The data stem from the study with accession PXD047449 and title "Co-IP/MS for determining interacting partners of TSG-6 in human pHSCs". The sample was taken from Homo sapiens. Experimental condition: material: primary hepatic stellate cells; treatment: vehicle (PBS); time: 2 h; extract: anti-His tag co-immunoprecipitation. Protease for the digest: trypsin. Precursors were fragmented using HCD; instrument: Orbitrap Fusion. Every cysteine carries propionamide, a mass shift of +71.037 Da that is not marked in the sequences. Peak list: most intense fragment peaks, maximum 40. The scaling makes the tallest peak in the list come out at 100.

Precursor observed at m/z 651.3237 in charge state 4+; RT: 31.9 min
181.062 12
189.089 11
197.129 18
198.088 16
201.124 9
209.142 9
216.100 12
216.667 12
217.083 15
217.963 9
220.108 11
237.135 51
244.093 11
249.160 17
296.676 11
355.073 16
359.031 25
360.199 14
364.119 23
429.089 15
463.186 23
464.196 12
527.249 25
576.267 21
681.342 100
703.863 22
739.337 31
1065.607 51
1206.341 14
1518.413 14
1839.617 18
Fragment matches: 681.342 [y6], 703.863 [y13 2+], 217.083 [b2 +SE], 364.119 [b3 +M(ox)], 463.186 [b4 +V], 576.267 [b5 +L], 739.337 [b6 +Y], 189.089 [a2], 360.199 [internal M(ox)VL], 527.249 [internal PVSQD]
Suggested sequence: SEM(ox)VLYIQSEPVSQDAKPTGHNR
How sure: 90%
PTMs: oxidation on M3
Precursor error: +6.3 ppm
Matched intensity: 44%
Bond coverage: 7 of 22
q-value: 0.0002
Measured neutral mass: 2601.266 Da
Order not fixed by the main ion series: S1-E2, I7-E10, P11-K17, P18-R23